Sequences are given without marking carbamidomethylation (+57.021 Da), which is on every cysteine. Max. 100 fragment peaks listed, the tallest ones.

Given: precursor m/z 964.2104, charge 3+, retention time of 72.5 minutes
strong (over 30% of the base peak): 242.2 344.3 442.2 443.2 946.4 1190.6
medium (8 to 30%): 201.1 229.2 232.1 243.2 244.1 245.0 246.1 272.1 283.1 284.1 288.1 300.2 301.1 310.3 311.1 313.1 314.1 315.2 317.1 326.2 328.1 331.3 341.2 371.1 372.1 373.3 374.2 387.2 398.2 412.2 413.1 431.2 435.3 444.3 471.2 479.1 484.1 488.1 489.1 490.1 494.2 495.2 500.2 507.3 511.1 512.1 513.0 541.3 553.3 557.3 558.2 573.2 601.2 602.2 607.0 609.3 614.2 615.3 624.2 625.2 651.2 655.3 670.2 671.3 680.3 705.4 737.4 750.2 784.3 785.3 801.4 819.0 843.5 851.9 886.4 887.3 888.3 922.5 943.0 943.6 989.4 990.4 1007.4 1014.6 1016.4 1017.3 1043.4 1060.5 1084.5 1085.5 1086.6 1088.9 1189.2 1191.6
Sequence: VAIAGVIAARPDIIILDEATSMLDPIGR
Probability correct: 0.99
Other contenders: none
PTMs: none
Formula: C128H220N34O39S
Calculated monoisotopic mass: 2889.5998 Da
Error: +3.3 ppm
Cleavages seen: 12 of 27
Neutral mass: 2889.609 Da
Residues the ladder does not order: V1-I3, A4-G5, I7-R10, P11-I15, L16-E18, T20-S21, P25-I26, G27-R28
Peak annotations:
| m/z | ion |
|---|---|
| 232.1 | y2 |
| 284.1 | b3 |
| 412.2 | b5 |
| 442.2 | y4 |
| 443.2 | y4 13C |
| 511.1 | b6 |
| 557.3 | y5 |
| 624.2 | b7 or b13++ |
| 670.2 | y6 |
| 737.4 | b15++ |
| 801.4 | y7 |
| 922.5 | b10 |
| 989.4 | y9 |
| 1060.5 | y10 |
| 1190.6 | y22++ |

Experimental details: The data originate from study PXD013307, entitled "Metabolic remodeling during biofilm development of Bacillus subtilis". Sample from Bacillus subtilis subsp. subtilis NCIB 3610 = ATCC 6051 = DSM 10. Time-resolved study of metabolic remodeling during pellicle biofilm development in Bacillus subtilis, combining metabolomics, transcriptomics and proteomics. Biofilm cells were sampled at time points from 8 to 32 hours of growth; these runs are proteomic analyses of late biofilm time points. The sample: strain: NCIB 3610; material: pellicle biofilm cells; time: 32 h. Proteolysis: trypsin. The fragmentation method was HCD. Low-resolution MS/MS; allow 0.5 m/z on fragment masses.